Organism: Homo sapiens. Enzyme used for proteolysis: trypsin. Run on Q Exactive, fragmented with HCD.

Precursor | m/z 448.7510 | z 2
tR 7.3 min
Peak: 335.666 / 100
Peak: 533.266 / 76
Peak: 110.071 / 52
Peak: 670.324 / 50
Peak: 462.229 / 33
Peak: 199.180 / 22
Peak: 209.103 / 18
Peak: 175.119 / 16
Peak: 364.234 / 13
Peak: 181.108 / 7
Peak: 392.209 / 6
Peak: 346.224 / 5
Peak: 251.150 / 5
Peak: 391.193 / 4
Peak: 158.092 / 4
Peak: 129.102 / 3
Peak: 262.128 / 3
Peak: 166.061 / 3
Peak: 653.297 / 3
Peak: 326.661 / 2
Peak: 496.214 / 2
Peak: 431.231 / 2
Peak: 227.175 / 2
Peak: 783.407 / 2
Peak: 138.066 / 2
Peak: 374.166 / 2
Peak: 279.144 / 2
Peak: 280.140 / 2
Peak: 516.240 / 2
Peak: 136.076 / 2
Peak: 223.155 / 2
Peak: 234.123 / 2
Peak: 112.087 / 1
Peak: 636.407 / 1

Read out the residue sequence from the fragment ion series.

The precursor is at m/z 448.7510, its charge is 2+, and its neutral mass is 895.487 Da.

y ladder as read from the C-terminus, with water plus a proton (19.018) as the base:
y1 175.119: +156.101 = R
y3 391.193: +216.074 = a gap consistent with D + T, or E + S
y4 462.229: +71.036 = A
y5 533.266: +71.037 = A
y6 670.324: +137.058 = H
y7 783.407: +113.083 = L/I
From: last y ion; to: whole peptide (MH+); difference: 113.09 = L/I

We read the b series from the N-terminus, starting from a proton (1.007):
b2 227.175: +226.168 = a mass that would fit L/I + L/I
b3 364.234: +137.059 = H

So far the sequence reads LLHAA[216.074]R, with masses in place of the unread parts. L = Leu or Ile.

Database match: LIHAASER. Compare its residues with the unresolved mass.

SE weighs 216.075, for the gap of 216.074.
Whole peptide: calculated 895.488 Da, measured 895.487.

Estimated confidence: firm
Labelled peaks:
110.071  immonium H
112.087  immonium R-NH3
158.092  y1-NH3
175.119  y1
181.108  internal HA-CO
199.180  a2
209.103  internal HA
223.155  internal IH-CO
227.175  b2
251.150  internal IH
280.140  internal HAA
326.661  y6-H2O 2+
335.666  y6 2+
346.224  b3-H2O
364.234  b3
374.166  y3-NH3
391.193  y3
392.209  y7 2+
462.229  y4
516.240  y5-NH3
533.266  y5
653.297  y6-NH3
670.324  y6
783.407  y7